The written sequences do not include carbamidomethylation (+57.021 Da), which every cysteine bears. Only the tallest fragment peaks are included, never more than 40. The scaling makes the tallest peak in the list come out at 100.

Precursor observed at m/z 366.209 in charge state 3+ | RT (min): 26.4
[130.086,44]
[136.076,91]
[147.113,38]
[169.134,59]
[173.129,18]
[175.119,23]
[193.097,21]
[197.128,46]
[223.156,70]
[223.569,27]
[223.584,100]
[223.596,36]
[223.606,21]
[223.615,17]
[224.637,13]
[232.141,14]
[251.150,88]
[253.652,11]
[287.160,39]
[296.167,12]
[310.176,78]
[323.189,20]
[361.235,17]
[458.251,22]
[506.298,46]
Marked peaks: {"130.09": "y1-NH3", "136.08": "immonium Y", "147.11": "y1", "169.13": "int(PV-CO)", "197.13": "int(PV)", "223.16": "a2", "251.15": "b2", "253.65": "y4^2", "287.16": "b5-H2O^2", "296.17": "b5^2", "310.18": "y2", "361.24": "b3-H2O", "506.30": "y4"}
Best candidate: HLKPDPVYK
Confidence: secure
PTMs: none | Source protein: Eukaryotic translation initiation factor 3 subunit B (KK1_043450, A0A151QYS0) | Organism: Cajanus cajan | Precursor neutral mass: 1095.605 Da | Residues the ladder does not order: H1-L2, K3-D5, P6-V7

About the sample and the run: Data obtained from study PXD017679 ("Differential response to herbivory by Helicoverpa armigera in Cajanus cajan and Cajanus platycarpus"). Organism of origin: Cajanus cajan. Conditions of this sample: material: leaf. Cleaved with trypsin. Instrument = Q Exactive HF.